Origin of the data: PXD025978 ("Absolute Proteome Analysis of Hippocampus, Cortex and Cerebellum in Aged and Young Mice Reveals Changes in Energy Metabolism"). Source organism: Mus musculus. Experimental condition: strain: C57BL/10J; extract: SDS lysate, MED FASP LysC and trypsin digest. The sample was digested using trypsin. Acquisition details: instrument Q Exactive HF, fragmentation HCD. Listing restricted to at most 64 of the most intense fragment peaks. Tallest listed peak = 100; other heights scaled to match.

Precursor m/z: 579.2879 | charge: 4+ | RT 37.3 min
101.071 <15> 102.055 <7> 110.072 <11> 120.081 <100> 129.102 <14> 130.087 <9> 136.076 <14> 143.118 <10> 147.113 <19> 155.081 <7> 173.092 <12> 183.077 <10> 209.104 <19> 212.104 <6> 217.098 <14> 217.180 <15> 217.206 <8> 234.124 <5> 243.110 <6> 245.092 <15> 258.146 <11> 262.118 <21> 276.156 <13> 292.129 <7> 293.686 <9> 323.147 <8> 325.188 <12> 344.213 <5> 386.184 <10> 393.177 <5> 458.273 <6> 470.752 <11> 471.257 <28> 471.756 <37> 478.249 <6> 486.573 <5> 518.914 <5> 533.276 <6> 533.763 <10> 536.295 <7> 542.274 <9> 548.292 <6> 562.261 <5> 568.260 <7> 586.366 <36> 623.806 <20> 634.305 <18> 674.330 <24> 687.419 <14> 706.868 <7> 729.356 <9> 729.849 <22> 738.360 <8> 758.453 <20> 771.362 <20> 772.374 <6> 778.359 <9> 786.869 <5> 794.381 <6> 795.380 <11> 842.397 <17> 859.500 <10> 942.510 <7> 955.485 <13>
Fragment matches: 101.07 imm(Q) | 102.06 a1+ | 110.07 imm(H) | 129.10 y1-H2O+ | 130.09 y1-NH3+ | 147.11 y1+ | 173.09 a2+ | 183.08 b2-H2O+ | 293.69 y5++ | 344.21 y6++ | 568.26 b11-H2O++ | 586.37 y5+ | 687.42 y6+ | 758.45 y7+ | 859.50 y8+
Best candidate: EAGLSQSHDDLSNTTATPSVRK (uncertain)
Neutral mass: 2313.122 Da
Probable second peptide in the scan: FNQTYQLAHGTAEEK/3 at m/z 579.61, with 262.12 b2+ | 276.16 y2+ | 634.31 y6+ | 771.36 y7+ | 842.40 y8+ | 955.49 y9+